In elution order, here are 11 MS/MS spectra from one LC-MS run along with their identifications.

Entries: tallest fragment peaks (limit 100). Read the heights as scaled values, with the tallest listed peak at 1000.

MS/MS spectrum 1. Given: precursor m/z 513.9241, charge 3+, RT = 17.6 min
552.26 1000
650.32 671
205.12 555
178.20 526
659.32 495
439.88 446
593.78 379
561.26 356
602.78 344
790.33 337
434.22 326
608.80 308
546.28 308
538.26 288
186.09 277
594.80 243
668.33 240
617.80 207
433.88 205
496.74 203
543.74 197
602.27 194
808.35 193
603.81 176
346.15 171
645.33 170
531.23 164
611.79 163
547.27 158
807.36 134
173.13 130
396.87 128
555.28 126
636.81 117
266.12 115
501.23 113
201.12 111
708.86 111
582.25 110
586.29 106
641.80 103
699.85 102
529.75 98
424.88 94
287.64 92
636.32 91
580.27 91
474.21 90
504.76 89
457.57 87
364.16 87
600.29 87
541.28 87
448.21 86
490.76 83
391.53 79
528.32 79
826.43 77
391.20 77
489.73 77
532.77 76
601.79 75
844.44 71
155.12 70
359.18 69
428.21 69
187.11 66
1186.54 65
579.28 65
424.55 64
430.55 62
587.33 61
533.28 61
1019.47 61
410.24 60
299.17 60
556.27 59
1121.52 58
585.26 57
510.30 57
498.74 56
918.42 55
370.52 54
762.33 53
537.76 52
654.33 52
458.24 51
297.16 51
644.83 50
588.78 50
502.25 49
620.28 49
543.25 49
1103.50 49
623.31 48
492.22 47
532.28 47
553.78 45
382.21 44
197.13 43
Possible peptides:
* EPHQGAGMKGQITVS: confident, 99%
Fragment ions: 186.09: int(GAG), 187.11: y2-H2O, 205.12: y2, 299.17: int(GQI), 346.15: b3-H2O, 364.16: b3, 474.21: b4-H2O, 492.22: b4, 531.23: b5-H2O, 552.26: b11-H2O++, 561.26: b11++, 602.27: b6-H2O, 608.80: b12-H2O++, 617.80: b12++, 620.28: b6, 659.32: b13-H2O++, 668.33: b13++, 708.86: b14-H2O++, 790.33: b8-H2O, 808.35: b8, 918.42: b9-H2O, 1121.52: b11

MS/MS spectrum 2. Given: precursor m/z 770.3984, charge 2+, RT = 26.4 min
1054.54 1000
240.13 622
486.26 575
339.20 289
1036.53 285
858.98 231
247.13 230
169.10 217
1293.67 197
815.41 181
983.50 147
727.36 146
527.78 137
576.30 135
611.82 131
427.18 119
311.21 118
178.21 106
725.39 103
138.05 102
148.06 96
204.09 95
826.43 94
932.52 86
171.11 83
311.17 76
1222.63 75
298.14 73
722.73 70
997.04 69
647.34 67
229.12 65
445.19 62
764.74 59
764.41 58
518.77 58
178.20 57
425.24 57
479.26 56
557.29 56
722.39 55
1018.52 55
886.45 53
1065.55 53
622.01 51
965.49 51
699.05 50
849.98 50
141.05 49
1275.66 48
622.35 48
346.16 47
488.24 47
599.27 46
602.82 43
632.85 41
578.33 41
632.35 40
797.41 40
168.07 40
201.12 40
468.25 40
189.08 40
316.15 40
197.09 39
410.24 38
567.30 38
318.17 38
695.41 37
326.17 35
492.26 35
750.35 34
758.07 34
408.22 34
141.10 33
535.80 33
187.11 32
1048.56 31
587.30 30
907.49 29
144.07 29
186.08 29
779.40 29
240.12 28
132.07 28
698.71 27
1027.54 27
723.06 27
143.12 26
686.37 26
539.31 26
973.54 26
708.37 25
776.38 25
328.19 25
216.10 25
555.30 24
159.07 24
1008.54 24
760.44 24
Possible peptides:
* EVVKTEEPAAPAAVE: confident, 99%
Fragment ions: 141.10: int(PA-CO), 143.12: int(AV-CO), 148.06: y1, 169.10: int(PA), 171.11: int(AV), 201.12: a2, 229.12: b2, 240.13: int(PAA), 247.13: y2, 298.14: int(EPA), 311.17: int(AAPA), 318.17: y3, 328.19: b3, 339.20: int(PAAV), 408.22: int(PAAPA), 427.18: int(EEPA), 468.25: y5-H2O, 479.26: int(PAAPAA), 486.26: y5, 488.24: int(KTEE), 492.26: b9++, 518.77: b10-H2O++, 527.78: b10++, 539.31: b5-H2O, 557.29: y6, 576.30: b11++, 602.82: b12-H2O++, 611.82: b12++, 647.34: b13++, 686.37: b6, 725.39: y8, 797.41: b7-H2O, 815.41: b7, 965.49: b9-H2O, 983.50: b9, 1036.53: b10-H2O, 1054.54: b10, 1222.63: b12, 1275.66: b13-H2O, 1293.67: b13

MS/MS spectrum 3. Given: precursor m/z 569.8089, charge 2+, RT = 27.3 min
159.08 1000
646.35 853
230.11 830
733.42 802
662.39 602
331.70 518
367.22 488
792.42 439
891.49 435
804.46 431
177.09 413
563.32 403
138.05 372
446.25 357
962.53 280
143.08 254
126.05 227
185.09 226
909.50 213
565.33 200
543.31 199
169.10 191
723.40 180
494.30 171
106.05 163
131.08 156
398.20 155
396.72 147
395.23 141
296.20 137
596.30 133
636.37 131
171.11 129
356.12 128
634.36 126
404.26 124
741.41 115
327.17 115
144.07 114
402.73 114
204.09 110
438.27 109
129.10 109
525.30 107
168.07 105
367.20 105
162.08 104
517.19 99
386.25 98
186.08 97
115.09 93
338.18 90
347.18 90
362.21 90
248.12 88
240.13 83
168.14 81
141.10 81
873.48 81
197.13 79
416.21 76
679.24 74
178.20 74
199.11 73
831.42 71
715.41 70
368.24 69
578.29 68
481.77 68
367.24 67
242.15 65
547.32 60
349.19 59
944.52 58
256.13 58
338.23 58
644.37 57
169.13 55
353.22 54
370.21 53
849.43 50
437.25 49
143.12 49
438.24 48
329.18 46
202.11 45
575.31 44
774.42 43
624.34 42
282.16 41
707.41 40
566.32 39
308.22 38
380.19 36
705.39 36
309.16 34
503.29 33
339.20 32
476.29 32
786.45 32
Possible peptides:
* SAAPAPTPVVAAS: confident, 99%
Fragment ions: 106.05: y1, 131.08: a2, 159.08: b2, 177.09: y2, 230.11: b3, 240.13: int(AAP), 242.15: int(VAA), 248.12: y3, 296.20: int(PVV), 309.16: b4-H2O, 327.17: b4, 329.18: y4-H2O, 367.20: int(PAPT), 367.24: int(PVVA), 370.21: a5, 380.19: b5-H2O, 395.23: int(PTPV), 398.20: b5, 438.27: int(PVVAA), 494.30: int(PTPVV), 525.30: y6-H2O, 543.31: y6, 563.32: int(PAPTPV), 565.33: int(PTPVVA), 578.29: b7-H2O, 596.30: b7, 723.40: y8-H2O, 741.41: y8, 774.42: b9-H2O, 792.42: b9, 873.48: b10-H2O, 891.49: b10, 909.50: y10, 944.52: b11-H2O, 962.53: b11

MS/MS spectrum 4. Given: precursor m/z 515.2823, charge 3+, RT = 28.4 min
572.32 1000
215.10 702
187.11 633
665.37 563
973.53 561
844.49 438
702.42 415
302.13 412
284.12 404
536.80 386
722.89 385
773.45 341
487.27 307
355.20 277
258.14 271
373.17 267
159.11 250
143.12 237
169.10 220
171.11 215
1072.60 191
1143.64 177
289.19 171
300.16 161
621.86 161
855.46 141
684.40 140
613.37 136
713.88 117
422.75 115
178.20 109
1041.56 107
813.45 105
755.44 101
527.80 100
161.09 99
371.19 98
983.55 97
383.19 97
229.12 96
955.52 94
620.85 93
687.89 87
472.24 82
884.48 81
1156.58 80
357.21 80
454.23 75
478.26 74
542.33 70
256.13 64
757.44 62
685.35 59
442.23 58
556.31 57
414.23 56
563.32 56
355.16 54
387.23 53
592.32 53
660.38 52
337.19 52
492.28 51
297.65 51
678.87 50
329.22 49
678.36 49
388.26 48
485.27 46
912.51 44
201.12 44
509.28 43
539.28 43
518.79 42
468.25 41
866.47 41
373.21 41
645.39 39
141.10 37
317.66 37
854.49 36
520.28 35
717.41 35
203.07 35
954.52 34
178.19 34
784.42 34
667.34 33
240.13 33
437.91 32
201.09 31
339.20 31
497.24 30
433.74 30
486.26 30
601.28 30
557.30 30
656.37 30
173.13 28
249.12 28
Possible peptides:
* VDSVAVEAAGEKVKAA: confident, 99%
Fragment ions: 143.12: int(VA-CO), 161.09: y2, 171.11: int(VA), 187.11: a2, 201.09: int(EA), 201.12: int(VE-CO), 203.07: int(DS), 215.10: b2, 229.12: int(VE), 240.13: int(EK-H2O), 258.14: int(EK), 284.12: b3-H2O, 289.19: y3, 300.16: int(AVE), 302.13: b3, 339.20: int(EKV-H2O), 357.21: int(EKV), 371.19: int(AVEA), 373.17: int(DSVA), 383.19: b4-H2O, 387.23: y8++, 388.26: y4, 414.23: y9-NH3++, 422.75: y9++, 454.23: b5-H2O, 472.24: b5, 478.26: y10-H2O++, 487.27: y10++, 509.28: parent-H2O+++, 527.80: y11-H2O++, 536.80: y11++, 563.32: y12-H2O++, 572.32: y12++, 621.86: y13++, 645.39: y6, 656.37: y14-H2O++, 665.37: y14++, 684.40: y7-H2O, 702.42: y7, 713.88: y15-H2O++, 722.89: y15++, 755.44: y8-H2O, 773.45: y8, 844.49: y9, 955.52: y10-H2O, 973.53: y10, 1072.60: y11, 1143.64: y12, 1156.58: b12

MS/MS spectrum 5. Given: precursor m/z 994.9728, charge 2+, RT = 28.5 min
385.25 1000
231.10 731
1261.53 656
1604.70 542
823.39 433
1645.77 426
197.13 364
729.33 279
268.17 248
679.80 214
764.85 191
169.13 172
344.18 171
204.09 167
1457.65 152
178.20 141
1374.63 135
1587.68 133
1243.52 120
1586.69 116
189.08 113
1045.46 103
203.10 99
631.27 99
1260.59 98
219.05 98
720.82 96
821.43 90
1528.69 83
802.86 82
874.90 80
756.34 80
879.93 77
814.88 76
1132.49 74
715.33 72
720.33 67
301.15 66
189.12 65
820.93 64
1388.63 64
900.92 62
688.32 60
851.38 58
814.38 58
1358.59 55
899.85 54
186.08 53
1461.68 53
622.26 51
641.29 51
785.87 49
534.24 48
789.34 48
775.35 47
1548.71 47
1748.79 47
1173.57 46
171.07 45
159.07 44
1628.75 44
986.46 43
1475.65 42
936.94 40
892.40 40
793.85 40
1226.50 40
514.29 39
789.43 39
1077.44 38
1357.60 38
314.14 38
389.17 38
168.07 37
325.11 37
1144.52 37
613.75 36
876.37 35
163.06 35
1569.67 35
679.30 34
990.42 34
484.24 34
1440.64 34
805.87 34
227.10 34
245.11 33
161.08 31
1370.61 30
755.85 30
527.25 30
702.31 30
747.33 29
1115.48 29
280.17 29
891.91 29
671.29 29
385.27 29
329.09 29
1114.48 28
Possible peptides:
* TEIPSSNSSKDNQSEPVAV: confident, 99%
Fragment ions: 169.13: int(PV-CO), 189.12: y2, 197.13: int(PV), 203.10: a2, 227.10: int(EP), 231.10: b2, 268.17: int(PVA), 314.14: int(SEP), 344.18: b3, 385.25: y4, 514.29: y5, 793.85: b15-H2O++, 802.86: b15++, 814.38: y16-H2O++, 814.88: y16-NH3++, 823.39: y16++, 851.38: b16++, 879.93: y17++, 891.91: b17-H2O++, 892.40: b17-NH3++, 900.92: b17++, 986.46: parent-NH3++, 1173.57: y11, 1370.61: b13-H2O, 1388.63: b13, 1457.65: b14-H2O, 1461.68: y14, 1475.65: b14, 1548.71: y15, 1586.69: b15-H2O, 1587.68: b15-NH3, 1604.70: b15, 1628.75: y16-NH3, 1645.77: y16

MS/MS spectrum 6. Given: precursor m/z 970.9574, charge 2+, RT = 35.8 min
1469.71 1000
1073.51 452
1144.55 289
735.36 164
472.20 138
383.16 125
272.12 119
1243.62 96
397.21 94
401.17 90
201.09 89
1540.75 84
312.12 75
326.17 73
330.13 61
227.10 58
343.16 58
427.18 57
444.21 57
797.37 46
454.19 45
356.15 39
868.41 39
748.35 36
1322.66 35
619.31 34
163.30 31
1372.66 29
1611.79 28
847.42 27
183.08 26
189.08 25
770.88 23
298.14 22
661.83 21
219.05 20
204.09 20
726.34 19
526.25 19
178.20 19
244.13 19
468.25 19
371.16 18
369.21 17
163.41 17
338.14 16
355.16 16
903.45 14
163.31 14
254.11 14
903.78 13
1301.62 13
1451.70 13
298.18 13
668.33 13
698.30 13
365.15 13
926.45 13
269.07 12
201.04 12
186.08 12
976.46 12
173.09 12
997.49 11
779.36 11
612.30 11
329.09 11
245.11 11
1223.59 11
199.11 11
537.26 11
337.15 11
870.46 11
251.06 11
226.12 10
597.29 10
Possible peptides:
* EAEAAPEVAPEVESREVE: confident, 99%
Fragment ions: 173.09: a2, 183.08: b2-H2O, 199.11: int(PE-CO), 201.09: b2, 227.10: int(PE), 254.11: int(AEA-H2O), 272.12: int(AEA), 298.14: int(APE), 312.12: b3-H2O, 326.17: int(PEV), 330.13: b3, 343.16: int(AEAA), 383.16: b4-H2O, 397.21: int(APEV), 401.17: b4, 444.21: a5, 454.19: b5-H2O, 472.20: b5, 537.26: y9++, 619.31: y5, 698.30: b7, 735.36: y13++, 748.35: y6, 770.88: y14++, 779.36: b8-H2O, 797.37: b8, 847.42: y7, 868.41: b9, 976.46: y8, 1073.51: y9, 1144.55: y10, 1243.62: y11, 1372.66: y12, 1451.70: y13-H2O, 1469.71: y13, 1540.75: y14, 1611.79: y15

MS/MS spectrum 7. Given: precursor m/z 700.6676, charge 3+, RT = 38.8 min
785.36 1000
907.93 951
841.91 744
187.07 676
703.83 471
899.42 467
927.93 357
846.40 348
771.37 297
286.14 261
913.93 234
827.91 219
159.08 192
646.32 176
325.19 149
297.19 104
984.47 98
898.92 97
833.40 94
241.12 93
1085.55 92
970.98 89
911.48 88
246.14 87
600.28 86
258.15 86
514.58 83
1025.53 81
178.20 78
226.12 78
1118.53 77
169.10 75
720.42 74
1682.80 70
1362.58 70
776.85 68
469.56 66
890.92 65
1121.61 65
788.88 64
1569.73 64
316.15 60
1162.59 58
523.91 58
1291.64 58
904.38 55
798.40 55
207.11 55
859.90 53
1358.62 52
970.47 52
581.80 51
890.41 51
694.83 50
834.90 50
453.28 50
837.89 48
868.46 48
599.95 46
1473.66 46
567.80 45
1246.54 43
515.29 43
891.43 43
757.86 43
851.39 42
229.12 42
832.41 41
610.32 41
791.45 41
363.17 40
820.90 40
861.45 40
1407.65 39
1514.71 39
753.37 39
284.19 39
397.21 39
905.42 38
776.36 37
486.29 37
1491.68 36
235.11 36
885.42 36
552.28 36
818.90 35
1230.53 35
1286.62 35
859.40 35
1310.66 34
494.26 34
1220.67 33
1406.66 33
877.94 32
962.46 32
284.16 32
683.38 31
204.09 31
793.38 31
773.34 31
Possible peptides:
* DAVPAGVKTEDINHEDYLN: confident, 99%
Fragment ions: 159.08: a2, 187.07: b2, 226.12: int(PAG), 229.12: y2-NH3, 246.14: y2, 258.15: a3, 286.14: b3, 325.19: int(VPAG), 453.28: int(PAGVK), 610.32: b7, 788.88: b15++, 837.89: b16-NH3++, 846.40: b16++, 859.40: y15++, 859.90: y15++ isotope, 898.92: y16-H2O++, 899.42: y16-NH3++, 904.38: y7, 907.93: y16++, 927.93: b17++, 984.47: b18++, 1310.66: b13, 1362.58: y11

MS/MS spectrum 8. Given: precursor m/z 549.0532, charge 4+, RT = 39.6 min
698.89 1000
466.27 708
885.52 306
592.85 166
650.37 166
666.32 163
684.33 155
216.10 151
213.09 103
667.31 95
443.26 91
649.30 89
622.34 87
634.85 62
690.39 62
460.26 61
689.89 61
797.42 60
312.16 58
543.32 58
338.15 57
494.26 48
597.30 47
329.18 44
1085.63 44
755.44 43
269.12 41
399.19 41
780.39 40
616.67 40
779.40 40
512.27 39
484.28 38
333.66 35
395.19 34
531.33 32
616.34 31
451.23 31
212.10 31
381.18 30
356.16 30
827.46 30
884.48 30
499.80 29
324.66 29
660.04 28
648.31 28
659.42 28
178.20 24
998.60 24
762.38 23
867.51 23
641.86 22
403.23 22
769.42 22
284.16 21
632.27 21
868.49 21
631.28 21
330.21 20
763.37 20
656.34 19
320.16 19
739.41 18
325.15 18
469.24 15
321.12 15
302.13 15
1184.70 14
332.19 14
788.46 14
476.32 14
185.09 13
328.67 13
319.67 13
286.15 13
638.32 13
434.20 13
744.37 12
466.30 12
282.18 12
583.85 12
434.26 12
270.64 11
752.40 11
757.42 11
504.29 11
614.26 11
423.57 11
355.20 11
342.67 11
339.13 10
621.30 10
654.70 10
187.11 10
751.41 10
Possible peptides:
* TNLPNGSLPDVSLPEKKAGQK: confident, 99%
Fragment ions: 185.09: int(PD-CO), 187.11: int(VS), 212.10: int(PN), 213.09: int(PD), 216.10: b2, 269.12: int(PNG), 302.13: int(DVS), 312.16: b3-NH3, 329.18: b3, 330.21: y6++, 332.19: y3, 355.20: int(PEK), 356.16: int(PNGS), 399.19: int(PDVS), 403.23: y4, 434.26: y8-H2O++, 443.26: y8++, 466.27: y13+++, 469.24: int(PNGSL), 499.80: y9++, 512.27: int(PDVSL), 531.33: y5, 543.32: y10++, 583.85: y11-H2O++, 592.85: y11++, 597.30: b6, 622.34: y18+++, 641.86: y12-NH3++, 650.37: y12++, 656.34: a7, 659.42: y6, 660.04: y19+++, 666.32: b7-H2O, 684.33: b7, 689.89: y13-H2O++, 690.39: y13-H2O++ isotope, 698.89: y13++, 755.44: y14++, 769.42: a8, 779.40: b8-H2O, 780.39: b8-NH3, 788.46: y7, 797.42: b8, 827.46: y16++, 867.51: y8-H2O, 868.49: y8-NH3, 884.48: y17++, 885.52: y8, 998.60: y9, 1085.63: y10, 1184.70: y11

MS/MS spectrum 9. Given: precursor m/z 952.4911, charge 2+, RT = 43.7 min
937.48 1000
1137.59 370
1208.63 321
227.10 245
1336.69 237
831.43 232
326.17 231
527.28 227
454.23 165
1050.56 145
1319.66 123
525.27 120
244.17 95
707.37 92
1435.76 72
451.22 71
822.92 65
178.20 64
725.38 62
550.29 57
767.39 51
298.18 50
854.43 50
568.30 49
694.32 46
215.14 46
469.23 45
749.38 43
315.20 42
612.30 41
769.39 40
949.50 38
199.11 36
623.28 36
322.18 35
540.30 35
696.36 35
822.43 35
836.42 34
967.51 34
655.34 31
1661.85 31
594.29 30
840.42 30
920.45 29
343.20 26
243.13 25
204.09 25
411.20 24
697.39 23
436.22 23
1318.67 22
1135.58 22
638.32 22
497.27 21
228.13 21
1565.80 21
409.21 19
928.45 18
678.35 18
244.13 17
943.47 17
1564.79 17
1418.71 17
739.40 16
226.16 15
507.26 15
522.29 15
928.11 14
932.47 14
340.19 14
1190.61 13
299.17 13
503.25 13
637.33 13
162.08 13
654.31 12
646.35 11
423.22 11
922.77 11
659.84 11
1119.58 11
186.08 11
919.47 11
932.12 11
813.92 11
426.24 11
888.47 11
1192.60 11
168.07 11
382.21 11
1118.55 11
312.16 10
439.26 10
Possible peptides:
* ELPEVQASLPANQPDAPK: confident, 99%
Fragment ions: 199.11: int(PE-CO), 215.14: a2, 226.16: y2-H2O, 227.10: int(PE), 228.13: int(VQ), 243.13: b2, 244.17: y2, 298.18: y3-NH3, 299.17: int(VQA), 315.20: y3, 322.18: b3-H2O, 326.17: int(PEV), 340.19: b3, 411.20: int(PANQ), 439.26: int(LPEV), 451.22: b4-H2O, 454.23: int(PEVQ), 469.23: b4, 525.27: int(PEVQA), 527.28: y5, 540.30: a5, 550.29: b5-H2O, 568.30: b5, 612.30: int(PEVQAS), 623.28: int(PANQPD), 637.33: y6-H2O, 638.32: y6-NH3, 655.34: y6, 659.84: y13-H2O++, 678.35: b6-H2O, 696.36: b6, 739.40: a7, 749.38: b7-H2O, 767.39: b7, 769.39: y7, 822.92: y16-NH3++, 831.43: y16++, 836.42: b8-H2O, 840.42: y8, 854.43: b8, 919.47: y9-H2O, 920.45: y9-NH3, 937.48: y9, 949.50: b9-H2O, 967.51: b9, 1050.56: y10, 1119.58: y11-H2O, 1137.59: y11, 1190.61: y12-H2O, 1208.63: y12, 1318.67: y13-H2O, 1319.66: y13-NH3, 1336.69: y13, 1435.76: y14, 1564.79: y15, 1565.80: y15 isotope, 1661.85: y16

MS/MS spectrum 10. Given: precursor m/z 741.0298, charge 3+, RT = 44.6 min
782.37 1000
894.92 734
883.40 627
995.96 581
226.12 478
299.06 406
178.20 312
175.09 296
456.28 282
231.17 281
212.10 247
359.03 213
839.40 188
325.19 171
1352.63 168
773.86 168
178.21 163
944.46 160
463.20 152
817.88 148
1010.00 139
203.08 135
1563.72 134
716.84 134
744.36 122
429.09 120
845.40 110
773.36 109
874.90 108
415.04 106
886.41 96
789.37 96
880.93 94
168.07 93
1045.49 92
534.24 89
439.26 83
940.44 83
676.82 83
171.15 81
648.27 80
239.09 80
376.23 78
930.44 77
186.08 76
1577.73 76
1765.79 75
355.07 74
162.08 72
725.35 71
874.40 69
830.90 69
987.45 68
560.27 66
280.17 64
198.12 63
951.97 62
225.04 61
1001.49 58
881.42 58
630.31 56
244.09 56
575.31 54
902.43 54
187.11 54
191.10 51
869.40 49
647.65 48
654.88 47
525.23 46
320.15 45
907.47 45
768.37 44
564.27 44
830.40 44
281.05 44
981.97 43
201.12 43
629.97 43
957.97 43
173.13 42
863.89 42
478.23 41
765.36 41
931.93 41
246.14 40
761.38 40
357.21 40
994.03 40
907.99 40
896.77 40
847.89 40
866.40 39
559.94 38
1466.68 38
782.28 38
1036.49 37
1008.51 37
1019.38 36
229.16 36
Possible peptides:
* AMPNPSEHKISQEQGMPQVL: probable, 90%
Fragment ions: 175.09: a2, 203.08: b2, 231.17: y2, 325.19: int(PQV), 439.26: y4-NH3, 456.28: y4, 525.23: int(PNPSE), 725.35: b13++, 789.37: b14++, 817.88: b15++, 874.40: b16-H2O++, 874.90: b16-NH3++, 883.40: b16++, 931.93: b17++, 987.45: b18-NH3++, 995.96: b18++, 1001.49: y18-NH3++, 1010.00: y18++, 1036.49: b19-H2O++, 1045.49: b19++, 1577.73: b14, 1765.79: b16

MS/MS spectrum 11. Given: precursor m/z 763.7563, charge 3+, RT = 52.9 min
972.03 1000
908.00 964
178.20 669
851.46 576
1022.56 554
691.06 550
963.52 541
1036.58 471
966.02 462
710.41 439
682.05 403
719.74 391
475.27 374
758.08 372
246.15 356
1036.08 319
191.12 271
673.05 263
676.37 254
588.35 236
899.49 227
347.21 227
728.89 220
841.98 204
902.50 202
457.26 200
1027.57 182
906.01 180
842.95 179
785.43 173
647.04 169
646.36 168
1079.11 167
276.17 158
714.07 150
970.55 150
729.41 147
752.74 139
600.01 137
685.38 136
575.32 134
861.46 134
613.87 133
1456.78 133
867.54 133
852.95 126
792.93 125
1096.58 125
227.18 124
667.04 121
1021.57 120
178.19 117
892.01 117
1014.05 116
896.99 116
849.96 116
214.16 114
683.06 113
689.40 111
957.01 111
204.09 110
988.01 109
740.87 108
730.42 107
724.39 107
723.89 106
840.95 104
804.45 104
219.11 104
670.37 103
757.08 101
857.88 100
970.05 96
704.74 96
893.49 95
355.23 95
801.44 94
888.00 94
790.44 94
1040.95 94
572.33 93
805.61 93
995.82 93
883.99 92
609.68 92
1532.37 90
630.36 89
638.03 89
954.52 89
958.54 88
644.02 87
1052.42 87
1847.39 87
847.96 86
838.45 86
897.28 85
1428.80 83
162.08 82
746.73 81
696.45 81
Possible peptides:
* AFKQITTASDNLRKEVQLIN: confident, 99%
Fragment ions: 191.12: a2, 219.11: b2, 227.18: int(LI), 246.15: y2, 276.17: int(FK), 347.21: b3, 355.23: int(QLI), 457.26: b4-H2O, 475.27: b4, 588.35: b5, 613.87: y10++, 689.40: b6, 691.06: y18+++, 723.89: b13++, 724.39: b13++ isotope, 758.08: parent-NH3+++, 790.44: b7, 842.95: y15-NH3++, 851.46: y15++, 899.49: y16-NH3++, 908.00: y16++, 957.01: b17-H2O++, 963.52: y17-NH3++, 966.02: b17++, 972.03: y17++, 1014.05: b18-NH3++, 1022.56: b18++, 1027.57: y18-NH3++, 1036.08: y18++, 1036.58: y18++ isotope, 1079.11: b19++

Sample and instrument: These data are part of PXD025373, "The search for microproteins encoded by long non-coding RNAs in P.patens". The sample was prepared from Physcomitrium patens. Peptidomic mass spectrometry of the moss Physcomitrella patens was used to validate translation of small open reading frames predicted in long non-coding RNAs. Digestion: none; peptides measured without protease treatment. The peptide ions were fragmented by HCD; the mass spectrometer was Q Exactive HF.